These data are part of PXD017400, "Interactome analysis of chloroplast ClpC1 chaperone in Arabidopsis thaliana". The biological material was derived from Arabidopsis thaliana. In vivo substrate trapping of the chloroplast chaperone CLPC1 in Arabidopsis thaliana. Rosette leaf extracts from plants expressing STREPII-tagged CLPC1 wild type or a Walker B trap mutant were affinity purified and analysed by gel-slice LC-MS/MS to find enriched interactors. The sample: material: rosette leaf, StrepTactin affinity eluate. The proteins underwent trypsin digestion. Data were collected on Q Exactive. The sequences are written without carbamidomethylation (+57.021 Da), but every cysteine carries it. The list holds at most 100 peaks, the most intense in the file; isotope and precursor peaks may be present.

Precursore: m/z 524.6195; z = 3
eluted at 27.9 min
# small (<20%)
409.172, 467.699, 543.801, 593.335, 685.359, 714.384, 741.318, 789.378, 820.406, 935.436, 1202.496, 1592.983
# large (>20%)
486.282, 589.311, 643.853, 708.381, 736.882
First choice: VGETVDLVGLRET[+27.9949]R (moderate, 75%)
Assigned peaks: 589.311 is y4; 486.282 is y8²⁺; 543.801 is y9²⁺ +D; 593.335 is y10²⁺ +V; 643.853 is y11²⁺ +T; 708.381 is y12²⁺ +E; 736.882 is y13²⁺ +G; 685.359 is y5-NH3